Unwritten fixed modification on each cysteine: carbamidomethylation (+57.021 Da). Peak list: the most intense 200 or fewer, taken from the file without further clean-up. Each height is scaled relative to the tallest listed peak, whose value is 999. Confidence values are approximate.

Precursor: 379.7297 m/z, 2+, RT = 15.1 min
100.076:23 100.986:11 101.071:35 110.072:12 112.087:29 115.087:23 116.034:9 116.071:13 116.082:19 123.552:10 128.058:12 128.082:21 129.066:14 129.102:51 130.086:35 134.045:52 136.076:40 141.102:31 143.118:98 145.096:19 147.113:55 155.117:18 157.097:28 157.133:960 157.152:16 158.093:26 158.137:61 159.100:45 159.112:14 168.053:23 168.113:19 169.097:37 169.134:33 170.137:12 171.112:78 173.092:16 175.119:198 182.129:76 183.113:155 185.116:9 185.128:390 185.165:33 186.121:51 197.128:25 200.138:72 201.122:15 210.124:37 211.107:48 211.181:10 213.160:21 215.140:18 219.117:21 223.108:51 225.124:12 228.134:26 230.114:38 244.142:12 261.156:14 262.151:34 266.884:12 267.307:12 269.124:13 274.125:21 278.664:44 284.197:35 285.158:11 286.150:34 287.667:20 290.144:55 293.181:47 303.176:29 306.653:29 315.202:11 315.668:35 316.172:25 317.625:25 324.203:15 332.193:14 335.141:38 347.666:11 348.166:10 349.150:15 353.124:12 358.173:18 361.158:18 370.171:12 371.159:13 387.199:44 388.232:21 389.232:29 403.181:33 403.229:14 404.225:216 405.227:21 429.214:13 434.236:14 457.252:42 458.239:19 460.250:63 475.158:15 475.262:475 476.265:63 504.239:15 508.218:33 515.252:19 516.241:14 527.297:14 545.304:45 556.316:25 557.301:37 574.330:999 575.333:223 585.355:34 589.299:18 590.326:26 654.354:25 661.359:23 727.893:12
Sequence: AIVATQR
Probability: 98%
Other contenders: none found
Elemental formula: C32H59N11O10; Precursor mass error: +0.3 ppm; Intensity explained: 65%; Bonds covered: 5 of 6; Stretches of unproven order: A1-I2
Assigned peaks:
mz,ion
574.330,y5
157.133,a2
475.262,y4
185.128,b2
575.333,y5 iso1
404.225,y3
175.119,y1
143.118,int(VA-28)
171.112,int(VA)
476.265,y4 iso1
158.137,a2 iso1
387.199,y3-17
278.664,y5-18^2+
457.252,y4-18
230.114,int(TQ)
557.301,y5-17
101.071,immonium Q
284.197,b3
286.150,y2-17
185.165,int(IV-28)
112.087,immonium R-17
303.176,y2
158.093,y1-17
556.316,y5-18
213.160,int(IV)
405.227,y3 iso1
287.667,y5^2+
145.096,int(AT-28)
458.239,y4-17
173.092,int(AT)

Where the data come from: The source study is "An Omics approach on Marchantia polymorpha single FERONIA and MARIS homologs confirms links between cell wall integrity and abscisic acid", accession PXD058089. The sample originates from Marchantia polymorpha. Proteolysis was carried out with trypsin. Spectra were recorded on Q Exactive Plus using HCD fragmentation.